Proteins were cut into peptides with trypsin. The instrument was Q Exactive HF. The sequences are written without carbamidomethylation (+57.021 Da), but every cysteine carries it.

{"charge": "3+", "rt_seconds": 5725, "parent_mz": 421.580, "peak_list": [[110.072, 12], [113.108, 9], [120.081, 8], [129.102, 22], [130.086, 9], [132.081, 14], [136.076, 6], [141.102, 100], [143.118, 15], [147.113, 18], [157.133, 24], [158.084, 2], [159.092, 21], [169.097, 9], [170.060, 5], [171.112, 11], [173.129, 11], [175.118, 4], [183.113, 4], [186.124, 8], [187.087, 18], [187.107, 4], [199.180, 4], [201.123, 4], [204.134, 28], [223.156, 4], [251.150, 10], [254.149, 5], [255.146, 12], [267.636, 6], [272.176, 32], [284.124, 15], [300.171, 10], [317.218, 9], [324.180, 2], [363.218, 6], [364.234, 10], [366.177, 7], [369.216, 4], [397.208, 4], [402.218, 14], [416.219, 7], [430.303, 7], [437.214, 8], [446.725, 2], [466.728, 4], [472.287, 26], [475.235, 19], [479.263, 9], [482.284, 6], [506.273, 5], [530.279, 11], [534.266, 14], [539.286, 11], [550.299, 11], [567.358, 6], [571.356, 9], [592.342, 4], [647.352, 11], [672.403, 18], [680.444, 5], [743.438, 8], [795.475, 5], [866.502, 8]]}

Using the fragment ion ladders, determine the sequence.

Precursor m/z 421.580 at 3+ works out to 1261.718 Da neutral mass.

y series from the C-terminal end, starting value H2O + H+ (19.018):
y1 147.113: +128.095 = K
y2 204.134: +57.021 = G
y3 317.218: +113.084 = L/I
y4 430.303: +113.085 = L/I
y5 567.358: +137.055 = H
y6 680.444: +113.086 = L/I
y7 795.475: +115.031 = D
y8 866.502: +71.027 = A
MH+ minus the last y ion: 396.22 = a stretch of undetermined residues

Sequence with mass gaps: (396.22 Da)ADLHLLGK. L stands for leucine or isoleucine, which have the same mass.

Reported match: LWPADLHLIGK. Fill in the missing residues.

396.22: LWP, 396.216 by calculation
Its calculated mass is 1261.718 Da, and the precursor gives 1261.718.

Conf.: near certain, 98%
Annotation:
mz,ion
110.072,H immonium
129.102,y1-H2O
130.086,y1-NH3
147.113,y1
159.092,W immonium
186.124,y2-H2O
187.107,y2-NH3
204.134,y2
272.176,a2
284.124,internal-PAD
300.171,b2
317.218,y3
364.234,internal-LHL
366.177,internal-DLH
397.208,internal-PADL
430.303,y4
437.214,internal-ADLH
479.263,internal-DLHL
482.284,y9²⁺
534.266,internal-PADLH
567.358,y5
647.352,internal-PADLHL
680.444,y6
795.475,y7
866.502,y8